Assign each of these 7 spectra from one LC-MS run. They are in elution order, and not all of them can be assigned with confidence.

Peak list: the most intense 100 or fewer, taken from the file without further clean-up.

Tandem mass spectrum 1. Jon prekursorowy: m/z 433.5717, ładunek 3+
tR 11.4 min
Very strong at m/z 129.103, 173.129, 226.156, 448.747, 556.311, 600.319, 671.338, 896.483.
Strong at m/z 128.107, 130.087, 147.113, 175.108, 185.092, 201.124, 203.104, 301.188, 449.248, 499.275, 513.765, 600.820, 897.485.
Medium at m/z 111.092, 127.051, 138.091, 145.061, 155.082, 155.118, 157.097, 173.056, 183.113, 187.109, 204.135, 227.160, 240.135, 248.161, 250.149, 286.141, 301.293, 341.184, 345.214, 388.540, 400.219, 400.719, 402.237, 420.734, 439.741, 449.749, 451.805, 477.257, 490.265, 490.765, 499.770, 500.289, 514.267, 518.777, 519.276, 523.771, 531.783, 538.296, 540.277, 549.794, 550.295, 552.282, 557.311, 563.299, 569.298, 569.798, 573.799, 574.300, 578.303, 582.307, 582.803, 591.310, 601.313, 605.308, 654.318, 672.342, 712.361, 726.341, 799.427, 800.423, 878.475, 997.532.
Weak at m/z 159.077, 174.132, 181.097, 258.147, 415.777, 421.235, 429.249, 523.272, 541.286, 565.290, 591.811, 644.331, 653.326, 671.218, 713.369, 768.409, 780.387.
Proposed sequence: VTTTPKN(deam)GPGPTK, 0.99
Chemical formula: C56H95N15O20
Explained intensity: 70%
Labelled peaks:
129.103	y1-H2O
130.087	y1-NH3
145.061	int N(deam)G-CO
147.113	y1
155.082	int GP
173.056	int N(deam)G
173.129	a2
174.132	a2 13C
175.108	int TT-CO
183.113	b2-H2O
185.092	int TT-H2O
201.124	b2
203.104	int TT
226.156	int PK
227.160	int PK 13C
248.161	y2
250.149	y5++
341.184	int PKN(deam)
345.214	y3
400.219	y8++
400.719	y8++ 13C
402.237	y4
439.741	y9-H2O++
448.747	y9++
449.248	y9++ 13C
449.749	y9++ 13C2
490.265	y10-H2O++
490.765	y10-H2O++ 13C
499.275	y10++
538.296	y6-H2O
549.794	y11++
550.295	y11++ 13C
552.282	int PKN(deam)GPG
556.311	y6
557.311	y6 13C
591.310	y12-H2O++
591.811	y12-H2O++ 13C
600.319	y12++
600.820	y12++ 13C
653.326	y7-H2O
671.338	y7
672.342	y7 13C
799.427	y8
800.423	y8 13C
878.475	y9-H2O
896.483	y9
897.485	y9 13C
997.532	y10

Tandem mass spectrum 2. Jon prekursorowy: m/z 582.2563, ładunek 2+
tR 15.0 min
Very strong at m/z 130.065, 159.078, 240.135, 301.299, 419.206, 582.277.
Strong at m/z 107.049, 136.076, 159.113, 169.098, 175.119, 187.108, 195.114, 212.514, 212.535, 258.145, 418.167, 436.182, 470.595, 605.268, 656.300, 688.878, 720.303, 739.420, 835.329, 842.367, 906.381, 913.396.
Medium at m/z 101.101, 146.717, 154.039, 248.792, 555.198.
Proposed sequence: VSAADN(deam)GEPM(ox)R, 0.60; alternatively VSAADN(deam)GEP(ox)MR, 0.35
Localization is not certain.
Labelled peaks (top candidate):
159.078	int SA
159.113	a2
169.098	b2-H2O
175.119	y1
187.108	b2
240.135	b3-H2O
258.145	b3
418.167	y7++
419.206	y3
605.268	y5
656.300	y6-CH4SO
720.303	y6
835.329	y7
842.367	b9
913.396	y9-CH4SO

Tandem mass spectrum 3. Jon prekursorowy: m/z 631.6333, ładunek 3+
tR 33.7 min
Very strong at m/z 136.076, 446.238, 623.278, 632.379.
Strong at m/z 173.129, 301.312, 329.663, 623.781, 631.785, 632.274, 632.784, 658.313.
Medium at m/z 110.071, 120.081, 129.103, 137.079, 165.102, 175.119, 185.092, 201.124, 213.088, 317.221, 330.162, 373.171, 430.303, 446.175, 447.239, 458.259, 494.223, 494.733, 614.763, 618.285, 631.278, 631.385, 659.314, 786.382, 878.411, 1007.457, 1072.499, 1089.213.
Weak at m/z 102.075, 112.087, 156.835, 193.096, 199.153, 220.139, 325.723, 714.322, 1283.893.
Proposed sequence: TVYVHAN(deam)QTGYPDPSSR, 0.85
Chemical formula: C82H121N23O29
Explained intensity: 44%
Labelled peaks:
110.071	Imm-H
112.087	Imm-R-NH3
136.076	Imm-Y
137.079	Imm-Y 13C
173.129	a2
175.119	y1
185.092	int PS
201.124	b2
213.088	int PD
329.663	y6++
330.162	y6++ 13C
446.238	y4
447.239	y4 13C
618.285	b11++
658.313	y6
659.314	y6 13C
786.382	b7
878.411	y8
1072.499	b10

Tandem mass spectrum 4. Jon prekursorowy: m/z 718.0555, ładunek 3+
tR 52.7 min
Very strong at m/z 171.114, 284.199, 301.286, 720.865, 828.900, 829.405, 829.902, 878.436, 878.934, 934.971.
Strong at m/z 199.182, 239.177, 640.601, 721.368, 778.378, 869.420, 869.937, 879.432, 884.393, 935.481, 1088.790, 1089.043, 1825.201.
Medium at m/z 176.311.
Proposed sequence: VAIIVTDGRPQDQVN(deam)EVAAR, 0.65; alternatively VAIIVTDGRPQ(deam)DQVNEVAAR, 0.10; alternatively VAIIVTDGRPQDQ(deam)VNEVAAR, 0.10
Localization is not certain.
Labelled peaks (top candidate):
171.114	b2
284.199	b3
720.865	y13++
721.368	y13++ 13C
778.378	y14++
828.900	y15++
829.405	y15++ 13C
829.902	y15++ 13C2
869.420	y16-H2O++
878.436	y16++
878.934	y16++ 13C
879.432	y16++ 13C2
934.971	y17++
935.481	y17++ 13C

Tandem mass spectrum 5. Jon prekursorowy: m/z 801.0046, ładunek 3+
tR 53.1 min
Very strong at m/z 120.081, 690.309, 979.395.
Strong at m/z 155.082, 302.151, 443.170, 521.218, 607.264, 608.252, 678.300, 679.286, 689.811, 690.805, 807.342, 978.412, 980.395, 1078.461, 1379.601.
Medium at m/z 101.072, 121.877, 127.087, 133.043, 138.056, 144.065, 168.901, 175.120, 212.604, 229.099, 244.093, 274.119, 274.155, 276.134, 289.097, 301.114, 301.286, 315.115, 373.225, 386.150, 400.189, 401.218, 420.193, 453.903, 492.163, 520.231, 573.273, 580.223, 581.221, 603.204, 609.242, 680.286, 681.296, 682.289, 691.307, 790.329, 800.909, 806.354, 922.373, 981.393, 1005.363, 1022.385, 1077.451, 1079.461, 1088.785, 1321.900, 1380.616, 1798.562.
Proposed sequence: GSFQC(cam)GPC(cam)QPGFVGDQASGC(cam)Q(deam)R, 0.90; alternatively GSFQC(cam)GPC(cam)QPGFVGDQ(deam)ASGC(cam)QR, 0.05
Localization is not certain.
Chemical formula: C97H145N31O35S3
Explained intensity: 71%
Labelled peaks (top candidate):
101.072	Imm-Q
120.081	Imm-F
127.087	int GP-CO
133.043	Imm-C(cam)
155.082	int GP
175.120	y1
244.093	int DQ
274.119	b3-H2O
276.134	int FQ
289.097	int QC(cam)
301.114	int GDQ
302.151	int PGF
315.115	int C(cam)GP
386.150	int PC(cam)Q
401.218	int PGFV
420.193	b4
443.170	int QC(cam)GP
521.218	y4
573.273	int PGFVGD
580.223	b5
608.252	y5
679.286	y6
680.286	y6 13C
681.296	y13-H2O++
690.309	y13++
690.805	y13++ 13C
691.307	y13++ 13C2
790.329	y7-NH3
807.342	y7
922.373	y8
979.395	y9
980.395	y9 13C
981.393	y9 13C2
1005.363	b9-NH3
1022.385	b9
1078.461	y10
1079.461	y10 13C
1379.601	y13

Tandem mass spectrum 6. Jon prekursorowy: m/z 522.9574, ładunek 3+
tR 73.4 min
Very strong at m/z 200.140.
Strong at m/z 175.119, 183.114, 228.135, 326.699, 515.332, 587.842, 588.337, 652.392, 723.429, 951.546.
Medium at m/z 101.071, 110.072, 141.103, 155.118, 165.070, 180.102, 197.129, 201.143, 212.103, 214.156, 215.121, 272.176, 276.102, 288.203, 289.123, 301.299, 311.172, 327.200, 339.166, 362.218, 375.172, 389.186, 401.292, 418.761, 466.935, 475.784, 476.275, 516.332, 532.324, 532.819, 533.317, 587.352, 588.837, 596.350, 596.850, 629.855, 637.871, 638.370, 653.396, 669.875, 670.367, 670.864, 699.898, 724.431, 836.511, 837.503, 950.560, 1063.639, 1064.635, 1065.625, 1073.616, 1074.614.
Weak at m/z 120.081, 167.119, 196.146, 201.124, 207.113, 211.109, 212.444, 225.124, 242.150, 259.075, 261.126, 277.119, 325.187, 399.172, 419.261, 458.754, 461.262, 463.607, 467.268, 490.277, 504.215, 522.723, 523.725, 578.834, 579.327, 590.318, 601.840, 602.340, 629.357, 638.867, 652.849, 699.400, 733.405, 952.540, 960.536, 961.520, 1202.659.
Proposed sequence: NLM(ox)Q(deam)LNLAHNILR, 0.65; alternatively NLM(ox)QLN(deam)LAHNILR, 0.25; alternatively NLM(ox)QLNLAHNILR at M+1, 0.05
Labelled peaks (top candidate):
110.072	Imm-H
175.119	y1
200.140	a2
201.143	a2 13C
211.109	b2-NH3
228.135	b2
261.126	int LM(ox)
288.203	y2
311.172	b3-CH4SO
326.699	y5++
327.200	y5++ 13C
362.218	y6++
375.172	b3
401.292	y3
418.761	y7++
419.261	y7++ 13C
475.784	y8++
504.215	b4
515.332	y4
516.332	y4 13C
532.324	y9++
588.337	y10-NH3++
588.837	y10-NH3++ 13C
596.850	y10++
652.392	y5
653.396	y5 13C
670.367	y11++
670.864	y11++ 13C
723.429	y6
724.431	y6 13C
836.511	y7
950.560	y8
1063.639	y9

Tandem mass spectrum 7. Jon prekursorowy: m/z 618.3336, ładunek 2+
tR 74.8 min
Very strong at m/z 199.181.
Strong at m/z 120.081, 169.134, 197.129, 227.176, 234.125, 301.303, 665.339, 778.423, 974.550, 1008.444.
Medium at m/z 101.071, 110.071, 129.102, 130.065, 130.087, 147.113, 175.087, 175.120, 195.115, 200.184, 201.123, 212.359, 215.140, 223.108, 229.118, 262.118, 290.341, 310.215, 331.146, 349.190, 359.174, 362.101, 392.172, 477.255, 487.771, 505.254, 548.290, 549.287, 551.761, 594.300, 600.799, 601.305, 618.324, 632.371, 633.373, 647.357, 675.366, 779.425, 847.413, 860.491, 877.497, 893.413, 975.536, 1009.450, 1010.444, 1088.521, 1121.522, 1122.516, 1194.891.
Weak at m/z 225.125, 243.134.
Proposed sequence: NFPVLAANSFR, 0.99
Chemical formula: C57H86N16O15
Explained intensity: 29%
Labelled peaks:
120.081	Imm-F
175.120	y1
234.125	a2
262.118	b2
310.215	int PVL
359.174	b3
487.771	y9++
505.254	y4-H2O
594.300	y5
665.339	y6
778.423	y7
779.425	y7 13C
877.497	y8
974.550	y9

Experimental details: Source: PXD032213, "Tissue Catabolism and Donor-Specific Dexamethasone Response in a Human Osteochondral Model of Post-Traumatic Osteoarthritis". Sample: Homo sapiens. Digest: trypsin. Acquisition: HCD on Q Exactive HF-X.